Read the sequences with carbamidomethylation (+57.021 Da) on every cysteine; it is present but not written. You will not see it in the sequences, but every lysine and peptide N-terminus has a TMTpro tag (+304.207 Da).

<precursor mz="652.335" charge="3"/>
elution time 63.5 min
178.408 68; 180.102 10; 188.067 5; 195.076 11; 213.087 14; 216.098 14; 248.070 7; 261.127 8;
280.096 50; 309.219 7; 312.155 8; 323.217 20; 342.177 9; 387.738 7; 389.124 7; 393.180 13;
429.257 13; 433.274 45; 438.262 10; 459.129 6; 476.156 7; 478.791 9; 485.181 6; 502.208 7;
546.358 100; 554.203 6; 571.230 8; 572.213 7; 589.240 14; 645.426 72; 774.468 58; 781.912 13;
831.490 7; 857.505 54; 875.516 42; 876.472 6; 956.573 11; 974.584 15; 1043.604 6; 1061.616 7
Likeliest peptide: QLVETVSCGGNLLM[+15.9949]N
Probability correct: 99%
Modifications: oxidation on M14
Explained intensity: 66%
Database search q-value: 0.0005
Protein match: Plasma alpha-L-fucosidase (FUCA2, Q9BTY2)
Organism: Homo sapiens
Peptide ends: one end was not made by the enzyme
Residues the ladder does not order: C8-L12, M14-N15
Peak annotations: 216.098 -> y2-CH4SO; 248.070 -> SC internal; 261.127 -> LM[+15.9949] internal; 280.096 -> y2; 342.177 -> GGNL internal; 389.124 -> CGGN internal; 393.180 -> y3; 433.274 -> b1; 546.358 -> b2; 645.426 -> b3; 774.468 -> b4; 857.505 -> b5-H2O; 875.516 -> b5; 956.573 -> b6-H2O; 974.584 -> b6; 1043.604 -> b7-H2O; 1061.616 -> b7

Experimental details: Sample source (organism): Homo sapiens. The sample: strain: HCT116; material: cell lysate; extract: soluble fraction after 48-58 °C heat gradient; multiplexed treatments: water control, O-acetyl-ADP-ribose, ADP-ribose, nicotinamide, NAD, AMP (1 mM each). The sample was digested using trypsin. Note that the data were acquired on Orbitrap Fusion Lumos with HCD fragmentation.